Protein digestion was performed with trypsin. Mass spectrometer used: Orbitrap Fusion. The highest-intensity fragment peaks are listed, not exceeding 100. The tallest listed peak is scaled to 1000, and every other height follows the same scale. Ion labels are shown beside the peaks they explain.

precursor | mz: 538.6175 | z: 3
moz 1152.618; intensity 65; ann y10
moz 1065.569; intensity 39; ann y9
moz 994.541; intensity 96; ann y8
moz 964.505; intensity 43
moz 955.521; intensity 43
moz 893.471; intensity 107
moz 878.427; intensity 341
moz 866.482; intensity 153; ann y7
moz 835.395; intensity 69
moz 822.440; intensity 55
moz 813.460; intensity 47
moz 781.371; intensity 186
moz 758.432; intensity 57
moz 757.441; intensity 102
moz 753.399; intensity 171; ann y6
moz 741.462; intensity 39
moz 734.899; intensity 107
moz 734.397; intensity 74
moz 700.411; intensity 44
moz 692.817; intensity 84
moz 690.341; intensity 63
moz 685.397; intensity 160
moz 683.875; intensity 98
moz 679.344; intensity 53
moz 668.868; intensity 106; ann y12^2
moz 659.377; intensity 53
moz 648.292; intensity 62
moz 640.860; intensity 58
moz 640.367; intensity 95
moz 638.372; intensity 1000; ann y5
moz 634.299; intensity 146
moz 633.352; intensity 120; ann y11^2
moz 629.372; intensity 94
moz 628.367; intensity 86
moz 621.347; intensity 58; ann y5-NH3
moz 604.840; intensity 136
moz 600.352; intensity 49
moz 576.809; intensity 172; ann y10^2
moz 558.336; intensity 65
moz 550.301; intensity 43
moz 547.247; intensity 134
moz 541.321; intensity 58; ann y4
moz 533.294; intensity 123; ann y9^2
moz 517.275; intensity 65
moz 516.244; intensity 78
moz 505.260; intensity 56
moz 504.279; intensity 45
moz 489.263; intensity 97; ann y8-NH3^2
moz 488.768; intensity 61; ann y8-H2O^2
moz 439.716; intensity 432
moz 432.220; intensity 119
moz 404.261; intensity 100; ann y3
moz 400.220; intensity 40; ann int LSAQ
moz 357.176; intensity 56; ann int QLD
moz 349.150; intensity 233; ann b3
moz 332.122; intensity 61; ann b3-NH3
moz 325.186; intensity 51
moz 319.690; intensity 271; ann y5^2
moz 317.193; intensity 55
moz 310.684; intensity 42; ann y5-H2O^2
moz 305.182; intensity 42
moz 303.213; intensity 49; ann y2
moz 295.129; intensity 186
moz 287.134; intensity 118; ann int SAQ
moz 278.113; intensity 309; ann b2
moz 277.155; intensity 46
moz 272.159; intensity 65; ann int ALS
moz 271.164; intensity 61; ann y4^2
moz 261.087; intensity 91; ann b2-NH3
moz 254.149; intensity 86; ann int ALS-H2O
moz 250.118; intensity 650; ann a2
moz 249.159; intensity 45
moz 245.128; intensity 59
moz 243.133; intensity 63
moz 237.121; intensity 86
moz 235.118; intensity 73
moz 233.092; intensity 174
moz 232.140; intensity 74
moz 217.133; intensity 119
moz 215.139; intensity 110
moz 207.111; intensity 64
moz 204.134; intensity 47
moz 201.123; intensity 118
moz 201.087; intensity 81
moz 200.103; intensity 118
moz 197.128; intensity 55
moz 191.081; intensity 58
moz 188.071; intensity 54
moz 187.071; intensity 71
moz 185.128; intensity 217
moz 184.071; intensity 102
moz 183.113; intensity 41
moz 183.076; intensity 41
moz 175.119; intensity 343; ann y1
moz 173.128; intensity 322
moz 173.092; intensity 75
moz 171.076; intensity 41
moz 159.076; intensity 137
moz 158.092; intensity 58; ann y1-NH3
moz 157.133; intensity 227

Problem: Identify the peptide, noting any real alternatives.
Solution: NYALSAQLDPHTKR, 0.99
Probable second peptide in the scan: KGLTVEINNTDAEGR, charge 3, m/z 539.61; its peaks: y2 232.140, y4 432.220, y5 547.247, b6 628.367, y6 648.292